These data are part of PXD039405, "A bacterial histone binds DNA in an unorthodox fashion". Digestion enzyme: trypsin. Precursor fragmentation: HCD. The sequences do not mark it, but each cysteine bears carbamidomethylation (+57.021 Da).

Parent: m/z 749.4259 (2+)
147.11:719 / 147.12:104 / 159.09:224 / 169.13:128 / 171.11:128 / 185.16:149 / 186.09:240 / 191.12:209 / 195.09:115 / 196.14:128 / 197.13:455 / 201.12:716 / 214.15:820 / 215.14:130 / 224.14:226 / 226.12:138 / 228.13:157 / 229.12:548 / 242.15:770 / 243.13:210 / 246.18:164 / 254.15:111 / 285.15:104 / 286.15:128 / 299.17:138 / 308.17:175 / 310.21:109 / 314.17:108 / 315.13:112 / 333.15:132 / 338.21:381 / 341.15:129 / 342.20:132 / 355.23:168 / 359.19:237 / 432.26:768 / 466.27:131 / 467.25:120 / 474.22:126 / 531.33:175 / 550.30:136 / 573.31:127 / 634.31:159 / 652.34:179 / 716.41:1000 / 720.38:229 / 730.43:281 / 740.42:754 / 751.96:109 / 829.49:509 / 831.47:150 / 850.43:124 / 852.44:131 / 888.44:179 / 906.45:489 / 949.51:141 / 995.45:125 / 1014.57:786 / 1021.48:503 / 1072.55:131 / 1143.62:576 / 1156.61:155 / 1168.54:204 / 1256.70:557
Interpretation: QLLEGQIGQVWVK [99%]
Modifications: none
Monoisotopic mass: 1496.8351 Da
Error: +1.4 ppm
Residues the ladder does not order: Q1-L2, G5-Q6, G8-Q9
Ions assigned:
  147.11 y(1)
  246.18 y(2)
  432.26 y(3)
  531.33 y(4)
  716.41 y(6)
  829.49 y(7)
  1014.57 y(9)
  1143.62 y(10)
  1256.70 y(11)
  242.15 b(2)
  355.23 b(3)
  224.14 b(2)-H2O
  338.21 b(3)-NH3
  466.27 b(4)-H2O
  467.25 b(4)-NH3
  652.34 b(6)-NH3
  949.51 b(9)-H2O
  214.15 a(2)
  740.42 prec-H2O(2+)
  171.11 internal IG
  186.09 internal GQ
  215.14 internal LE-CO
  228.13 internal QV
  243.13 internal LE
  285.15 internal GQV
  286.15 internal VW
  299.17 internal GQI
  315.13 internal EGQ
  159.09 immonium W